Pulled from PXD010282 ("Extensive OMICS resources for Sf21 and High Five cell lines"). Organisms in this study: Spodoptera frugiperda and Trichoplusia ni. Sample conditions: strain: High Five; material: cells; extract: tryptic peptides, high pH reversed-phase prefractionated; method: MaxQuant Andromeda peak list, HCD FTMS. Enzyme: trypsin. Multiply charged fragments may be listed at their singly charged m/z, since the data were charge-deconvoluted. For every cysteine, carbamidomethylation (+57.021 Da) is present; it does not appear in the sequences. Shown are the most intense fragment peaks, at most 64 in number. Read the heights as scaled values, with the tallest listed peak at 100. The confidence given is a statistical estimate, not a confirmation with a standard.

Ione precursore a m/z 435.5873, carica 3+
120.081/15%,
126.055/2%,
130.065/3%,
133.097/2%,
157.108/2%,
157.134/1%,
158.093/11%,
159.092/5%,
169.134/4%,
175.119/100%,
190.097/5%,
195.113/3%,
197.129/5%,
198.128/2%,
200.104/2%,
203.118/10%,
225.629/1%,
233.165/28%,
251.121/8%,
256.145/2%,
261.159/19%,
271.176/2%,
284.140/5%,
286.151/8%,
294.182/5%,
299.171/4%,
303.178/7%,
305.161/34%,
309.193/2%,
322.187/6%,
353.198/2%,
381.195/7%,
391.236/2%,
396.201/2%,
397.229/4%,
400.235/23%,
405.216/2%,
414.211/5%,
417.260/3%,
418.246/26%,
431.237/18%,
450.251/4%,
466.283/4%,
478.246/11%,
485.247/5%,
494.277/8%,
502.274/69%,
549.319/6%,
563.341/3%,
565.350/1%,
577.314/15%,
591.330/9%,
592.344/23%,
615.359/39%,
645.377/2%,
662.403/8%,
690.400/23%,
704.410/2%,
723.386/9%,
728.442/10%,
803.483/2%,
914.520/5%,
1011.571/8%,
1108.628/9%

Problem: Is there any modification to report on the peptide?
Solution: No, there is none to report.

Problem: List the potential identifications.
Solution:
1. VPPPWLIAQQR	near certain

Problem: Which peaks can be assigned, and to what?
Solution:
175.119,y1
502.274,y4
615.359,y5
690.400,b6
431.237,y3
577.314,b5
158.093,y1-NH3
478.246,internal PPPW
728.442,y6
591.330,internal PPPWL
1108.628,y9
1011.571,y8
286.151,y2-NH3
662.403,a6
494.277,internal PPWL
381.195,internal PPW
303.178,y2
549.319,a5
197.129,b2
284.140,internal PW
914.520,y7
294.182,b3
485.247,y4-NH3
159.092,imm(W)
414.211,y3-NH3
169.134,a2
195.113,internal PP
256.145,internal PW-CO
200.104,internal AQ
803.483,b7
391.236,b4
704.410,internal PPPWLI
157.108,y1-H2O

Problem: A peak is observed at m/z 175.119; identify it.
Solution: The signal at m/z 175.119 corresponds to y1, namely the last residue (R), charge 1+.

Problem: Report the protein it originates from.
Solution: Splicing factor 3B subunit 2 (LOC118275614, A0A9R0DE32, Spodoptera frugiperda), residues 593 to 603 (not unique: other genes encoding it, 2).

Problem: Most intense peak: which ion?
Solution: The peak at m/z 175.119 is the ion y1, which here means the last residue (R), charge 1+.